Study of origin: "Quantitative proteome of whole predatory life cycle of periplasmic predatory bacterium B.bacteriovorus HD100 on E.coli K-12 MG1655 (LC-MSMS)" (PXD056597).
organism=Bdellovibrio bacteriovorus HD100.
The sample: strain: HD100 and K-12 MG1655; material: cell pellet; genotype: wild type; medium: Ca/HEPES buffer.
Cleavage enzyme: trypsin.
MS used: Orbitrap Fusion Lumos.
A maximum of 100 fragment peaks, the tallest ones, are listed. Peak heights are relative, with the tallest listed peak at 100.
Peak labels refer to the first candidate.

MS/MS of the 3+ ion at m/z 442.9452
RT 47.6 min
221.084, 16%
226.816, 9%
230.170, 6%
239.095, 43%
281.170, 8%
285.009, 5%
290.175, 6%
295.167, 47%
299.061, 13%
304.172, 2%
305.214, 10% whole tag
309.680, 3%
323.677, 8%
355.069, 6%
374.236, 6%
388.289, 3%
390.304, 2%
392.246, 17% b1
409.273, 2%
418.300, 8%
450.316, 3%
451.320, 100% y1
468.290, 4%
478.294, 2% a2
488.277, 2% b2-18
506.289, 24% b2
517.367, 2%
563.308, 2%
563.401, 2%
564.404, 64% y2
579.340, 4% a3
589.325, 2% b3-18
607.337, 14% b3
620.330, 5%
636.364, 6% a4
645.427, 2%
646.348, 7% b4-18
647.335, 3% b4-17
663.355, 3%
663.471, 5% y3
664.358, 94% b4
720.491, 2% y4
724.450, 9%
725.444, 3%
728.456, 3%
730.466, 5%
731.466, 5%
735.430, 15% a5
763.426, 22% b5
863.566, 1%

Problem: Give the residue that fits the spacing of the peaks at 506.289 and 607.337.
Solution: That is a gap of 101.048, so it matches threonine (T) (residue mass 101.048).

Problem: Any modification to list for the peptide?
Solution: Yes, record a TMTpro tag on the N-terminus and a TMTpro tag on K7.

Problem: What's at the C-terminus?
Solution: Lysine (K)

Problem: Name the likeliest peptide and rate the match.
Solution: {"[+304.2071]-SNTGVLK[+304.2071]": "99%"}

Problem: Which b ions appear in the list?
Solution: b1, b2, b3, b4 and b5.